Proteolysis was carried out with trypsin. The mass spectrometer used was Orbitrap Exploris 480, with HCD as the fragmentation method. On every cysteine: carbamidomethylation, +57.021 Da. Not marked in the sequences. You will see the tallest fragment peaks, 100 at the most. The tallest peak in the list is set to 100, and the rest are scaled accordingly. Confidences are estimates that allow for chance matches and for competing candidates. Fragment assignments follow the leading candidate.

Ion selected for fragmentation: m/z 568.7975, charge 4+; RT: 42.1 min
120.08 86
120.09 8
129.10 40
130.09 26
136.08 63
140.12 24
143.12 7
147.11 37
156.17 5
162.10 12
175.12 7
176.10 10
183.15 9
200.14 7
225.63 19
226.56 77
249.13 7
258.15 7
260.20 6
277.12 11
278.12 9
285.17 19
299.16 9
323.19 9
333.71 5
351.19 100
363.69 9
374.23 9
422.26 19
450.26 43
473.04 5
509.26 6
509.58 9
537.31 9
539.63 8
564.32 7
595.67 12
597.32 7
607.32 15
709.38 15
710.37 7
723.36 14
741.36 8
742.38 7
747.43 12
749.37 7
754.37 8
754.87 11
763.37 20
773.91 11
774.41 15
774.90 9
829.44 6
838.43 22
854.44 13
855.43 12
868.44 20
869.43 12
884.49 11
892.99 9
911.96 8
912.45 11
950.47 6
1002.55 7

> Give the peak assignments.
147.11 is y1 +K | 260.20 is y2 +I | 374.23 is y3 +N | 537.31 is y4 +Y | 747.43 is y6 +PL | 1002.55 is y9 +PGT | 709.38 is y12(2+) +MQR | 773.91 is y13(2+) +E | 838.43 is y14(2+) +E | 911.96 is y15(2+) +F | 351.19 is b3 +RGH | 176.10 is b3(2+) | 450.26 is b4 +V | 225.63 is b4(2+) | 597.32 is b5 +F | 299.16 is b5(2+) | 363.69 is b6(2+) +E | 763.37 is b13(2+) | 868.44 is b15(2+) +PL | 129.10 is y1-18 | 130.09 is y1-17 | 754.37 is b13-18(2+) | 754.87 is b13-17(2+) | 323.19 is a3 | 422.26 is a4 | 277.12 is int(FE) | 278.12 is int(YN) | 120.08 is imm(F) | 136.08 is imm(Y) | 774.41 is y13(2+) 13C | 912.45 is y15(2+) 13C

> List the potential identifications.
RGHVFEEMQRPGTPLYNIK (confidence 99%)

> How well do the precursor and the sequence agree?
Calc. m/z 568.7968, error +1.2 ppm.

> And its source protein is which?
Elongation factor 2 (LOS1, Q9ASR1), residues 752 to 770 (other genes whose proteins hold it: 6).

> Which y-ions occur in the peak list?
y1, y2, y3, y4, y6, y9, y12, y13, y14 and y15.